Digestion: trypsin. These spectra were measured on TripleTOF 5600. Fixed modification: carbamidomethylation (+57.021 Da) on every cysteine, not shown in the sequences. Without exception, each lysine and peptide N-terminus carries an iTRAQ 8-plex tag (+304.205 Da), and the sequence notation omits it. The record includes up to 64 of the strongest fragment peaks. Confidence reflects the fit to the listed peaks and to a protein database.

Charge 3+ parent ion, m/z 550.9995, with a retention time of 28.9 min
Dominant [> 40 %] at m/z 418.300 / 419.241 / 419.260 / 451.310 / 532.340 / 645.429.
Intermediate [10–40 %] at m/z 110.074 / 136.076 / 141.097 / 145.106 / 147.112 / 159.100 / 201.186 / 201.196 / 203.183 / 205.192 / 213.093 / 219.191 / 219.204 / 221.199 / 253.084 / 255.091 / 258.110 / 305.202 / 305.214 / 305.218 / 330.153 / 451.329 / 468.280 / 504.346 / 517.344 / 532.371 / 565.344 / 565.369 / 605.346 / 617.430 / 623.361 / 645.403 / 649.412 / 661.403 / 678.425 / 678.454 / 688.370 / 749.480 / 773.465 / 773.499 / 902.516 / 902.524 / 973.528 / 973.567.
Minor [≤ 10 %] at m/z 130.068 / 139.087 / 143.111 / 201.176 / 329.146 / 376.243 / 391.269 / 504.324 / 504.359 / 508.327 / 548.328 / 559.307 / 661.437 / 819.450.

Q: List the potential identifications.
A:
  NLIQEALNK [secure]

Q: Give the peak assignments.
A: 451.31 = y1, 565.37 = y2, 678.45 = y3, 749.48 = y4, 419.26 = b1, 532.34 = b2, 645.43 = b3, 773.50 = b4, 902.52 = b5, 973.57 = b6, 548.33 = y2-NH3, 391.27 = a1, 504.35 = a2, 617.43 = a3, 329.15 = QEA internal, 305.21 = whole tag